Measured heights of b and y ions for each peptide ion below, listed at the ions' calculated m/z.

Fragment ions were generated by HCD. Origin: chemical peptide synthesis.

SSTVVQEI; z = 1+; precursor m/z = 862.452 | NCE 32
x 132.102 relInt 347 assignment y1
x 261.145 relInt 102 assignment y2
x 276.119 relInt 469 assignment b3
x 375.187 relInt 999 assignment b4
x 389.203 relInt 306 assignment y3
x 474.256 relInt 326 assignment b5
x 488.271 relInt 82 assignment y4
x 602.314 relInt 61 assignment b6
x 731.357 relInt 204 assignment b7

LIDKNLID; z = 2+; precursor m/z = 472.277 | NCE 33
x 134.045 relInt 210 assignment y1
x 227.175 relInt 300 assignment b2
x 247.129 relInt 120 assignment y2
x 342.202 relInt 40 assignment b3
x 470.297 relInt 140 assignment b4
x 584.340 relInt 759 assignment b5
x 602.351 relInt 60 assignment y5
x 697.424 relInt 999 assignment b6
x 717.378 relInt 460 assignment y6
x 830.462 relInt 130 assignment y7

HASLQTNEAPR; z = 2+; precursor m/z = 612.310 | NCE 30
x 175.119 relInt 30 assignment y1
x 209.103 relInt 999 assignment b2
x 272.172 relInt 70 assignment y2
x 296.135 relInt 120 assignment b3
x 343.209 relInt 110 assignment y3
x 409.219 relInt 60 assignment b4
x 472.251 relInt 20 assignment y4
x 537.278 relInt 60 assignment b5
x 586.294 relInt 60 assignment y5
x 638.326 relInt 20 assignment b6
x 687.342 relInt 160 assignment y6
x 752.369 relInt 10 assignment b7
x 815.401 relInt 190 assignment y7
x 881.411 relInt 50 assignment b8
x 928.485 relInt 170 assignment y8
x 952.448 relInt 40 assignment b9
x 1015.517 relInt 969 assignment y9
x 1086.554 relInt 410 assignment y10

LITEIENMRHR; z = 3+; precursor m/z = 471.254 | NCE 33
x 175.119 relInt 150 assignment y1
x 227.175 relInt 70 assignment b2
x 312.178 relInt 40 assignment y2
x 357.185 relInt 60 assignment y5++
x 421.706 relInt 10 assignment y6++
x 478.248 relInt 170 assignment y7++
x 542.769 relInt 110 assignment y8++
x 593.293 relInt 999 assignment y9++
x 649.835 relInt 170 assignment y10++

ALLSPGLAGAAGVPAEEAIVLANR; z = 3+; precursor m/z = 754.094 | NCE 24
x 175.119 relInt 60 assignment y1
x 185.128 relInt 110 assignment b2
x 289.162 relInt 110 assignment y2
x 298.213 relInt 80 assignment b3
x 360.199 relInt 260 assignment y3
x 385.245 relInt 130 assignment b4
x 473.283 relInt 280 assignment y4
x 572.352 relInt 400 assignment y5
x 591.828 relInt 999 assignment y11++
x 641.362 relInt 50 assignment y12++
x 652.403 relInt 70 assignment b7
x 685.436 relInt 230 assignment y6
x 723.440 relInt 70 assignment b8
x 756.473 relInt 160 assignment y7
x 780.461 relInt 20 assignment b9
x 851.499 relInt 60 assignment b10
x 885.515 relInt 110 assignment y8
x 922.536 relInt 60 assignment b11
x 938.518 relInt 130 assignment y20++
x 979.557 relInt 250 assignment b12
x 982.034 relInt 40 assignment y21++
x 1014.558 relInt 80 assignment y9
x 1078.625 relInt 450 assignment b13
x 1085.595 relInt 50 assignment y10
x 1182.648 relInt 529 assignment y11
x 1246.715 relInt 20 assignment b15
x 1338.738 relInt 20 assignment y13
x 1575.838 relInt 30 assignment b18

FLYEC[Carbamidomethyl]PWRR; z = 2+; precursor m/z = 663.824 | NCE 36
x 175.119 relInt 999 assignment y1
x 261.160 relInt 799 assignment b2
x 307.680 relInt 90 assignment y4++
x 331.220 relInt 30 assignment y2
x 387.695 relInt 769 assignment y5++
x 424.223 relInt 160 assignment b3
x 452.216 relInt 40 assignment y6++
x 533.748 relInt 400 assignment y7++
x 553.266 relInt 60 assignment b4
x 590.290 relInt 370 assignment y8++
x 614.352 relInt 210 assignment y4
x 774.383 relInt 160 assignment y5
x 903.425 relInt 140 assignment y6
x 1066.489 relInt 170 assignment y7
x 1152.530 relInt 200 assignment b8

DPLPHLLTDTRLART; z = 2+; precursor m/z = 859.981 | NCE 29
x 697.399 relInt 140 assignment y12++
x 717.437 relInt 70 assignment y6
x 753.941 relInt 30 assignment y13++
x 800.452 relInt 20 assignment b14++
x 802.468 relInt 999 assignment y14++
x 887.499 relInt 20 assignment b8
x 1002.525 relInt 20 assignment b9

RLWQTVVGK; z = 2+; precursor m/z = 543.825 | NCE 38
x 147.113 relInt 340 assignment y1
x 204.134 relInt 999 assignment y2
x 270.192 relInt 80 assignment b2
x 292.669 relInt 120 assignment b4++
x 303.203 relInt 350 assignment y3
x 343.193 relInt 100 assignment b5++
x 402.271 relInt 30 assignment y4
x 456.272 relInt 160 assignment b3
x 503.319 relInt 30 assignment y5
x 584.330 relInt 400 assignment b4
x 685.378 relInt 919 assignment b5
x 784.446 relInt 799 assignment b6
x 817.457 relInt 10 assignment y7
x 883.515 relInt 290 assignment b7
x 940.536 relInt 160 assignment b8

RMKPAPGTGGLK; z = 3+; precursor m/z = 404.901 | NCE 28
x 147.113 relInt 180 assignment y1
x 257.152 relInt 140 assignment b4++
x 260.197 relInt 30 assignment y2
x 288.149 relInt 70 assignment b2
x 292.671 relInt 270 assignment b5++
x 315.184 relInt 839 assignment y7++
x 317.218 relInt 30 assignment y3
x 341.197 relInt 60 assignment b6++
x 369.708 relInt 20 assignment b7++
x 374.240 relInt 70 assignment y4
x 399.229 relInt 110 assignment y9++
x 416.244 relInt 330 assignment b3
x 420.231 relInt 10 assignment b8++
x 448.742 relInt 10 assignment b9++
x 475.287 relInt 110 assignment y5
x 477.253 relInt 180 assignment b10++
x 513.297 relInt 40 assignment b4
x 532.309 relInt 380 assignment y6
x 533.795 relInt 80 assignment b11++
x 584.334 relInt 549 assignment b5
x 629.362 relInt 999 assignment y7
x 700.399 relInt 90 assignment y8
x 797.452 relInt 30 assignment y9
x 953.499 relInt 80 assignment b10

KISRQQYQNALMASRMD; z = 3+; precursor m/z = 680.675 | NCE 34
x 134.045 relInt 21 assignment y1
x 242.186 relInt 53 assignment b2
x 265.085 relInt 53 assignment y2
x 307.193 relInt 32 assignment b5++
x 355.652 relInt 21 assignment y6++
x 371.222 relInt 64 assignment b6++
x 421.186 relInt 43 assignment y3
x 452.754 relInt 149 assignment b7++
x 485.319 relInt 43 assignment b4
x 508.218 relInt 138 assignment y4
x 516.783 relInt 170 assignment b8++
x 573.804 relInt 287 assignment b9++
x 579.255 relInt 627 assignment y5
x 609.323 relInt 255 assignment b10++
x 613.378 relInt 53 assignment b5
x 665.865 relInt 64 assignment b11++
x 710.296 relInt 999 assignment y6
x 741.437 relInt 106 assignment b6
x 823.380 relInt 563 assignment y7
x 856.404 relInt 11 assignment y14++
x 888.470 relInt 43 assignment b15++
x 894.417 relInt 244 assignment y8
x 899.920 relInt 298 assignment y15++
x 904.500 relInt 106 assignment b7
x 956.462 relInt 170 assignment y16++
x 1008.460 relInt 234 assignment y9
x 1032.558 relInt 53 assignment b8
x 1136.519 relInt 43 assignment y10
x 1146.601 relInt 32 assignment b9
x 1217.639 relInt 21 assignment b10

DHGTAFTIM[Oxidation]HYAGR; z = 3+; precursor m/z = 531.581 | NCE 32
x 175.119 relInt 60 assignment y1
x 232.140 relInt 70 assignment y2
x 253.093 relInt 999 assignment b2
x 302.154 relInt 280 assignment y5++
x 303.178 relInt 270 assignment y3
x 310.115 relInt 120 assignment b3
x 315.138 relInt 20 assignment b6++
x 365.661 relInt 30 assignment b7++
x 375.671 relInt 180 assignment y6++
x 411.162 relInt 60 assignment b4
x 422.203 relInt 20 assignment b8++
x 432.213 relInt 60 assignment y7++
x 466.241 relInt 629 assignment y4
x 482.199 relInt 120 assignment b5
x 482.737 relInt 90 assignment y8++
x 556.271 relInt 120 assignment y9++
x 564.251 relInt 30 assignment b10++
x 591.790 relInt 100 assignment y10++
x 603.300 relInt 709 assignment y5
x 629.268 relInt 150 assignment b6
x 642.314 relInt 70 assignment y11++
x 670.824 relInt 290 assignment y12++
x 730.315 relInt 220 assignment b7
x 750.335 relInt 270 assignment y6
x 843.400 relInt 60 assignment b8
x 863.419 relInt 80 assignment y7
x 964.467 relInt 90 assignment y8
x 990.435 relInt 40 assignment b9
x 1111.535 relInt 20 assignment y9

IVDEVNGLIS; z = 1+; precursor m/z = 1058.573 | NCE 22
x 457.229 relInt 70 assignment b4
x 503.282 relInt 70 assignment y5
x 556.298 relInt 110 assignment b5
x 670.341 relInt 130 assignment b6
x 727.362 relInt 240 assignment b7
x 840.446 relInt 949 assignment b8
x 953.530 relInt 999 assignment b9

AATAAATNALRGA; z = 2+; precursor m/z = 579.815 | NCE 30
x 143.081 relInt 330 assignment b2
x 244.129 relInt 509 assignment b3
x 315.166 relInt 310 assignment b4
x 386.203 relInt 210 assignment b5
x 416.262 relInt 60 assignment y4
x 422.735 relInt 30 assignment y9++
x 457.241 relInt 110 assignment b6
x 458.254 relInt 40 assignment y10++
x 535.291 relInt 30 assignment b12++
x 558.288 relInt 80 assignment b7
x 702.389 relInt 719 assignment y7
x 773.426 relInt 999 assignment y8
x 844.464 relInt 609 assignment y9
x 1016.548 relInt 130 assignment y11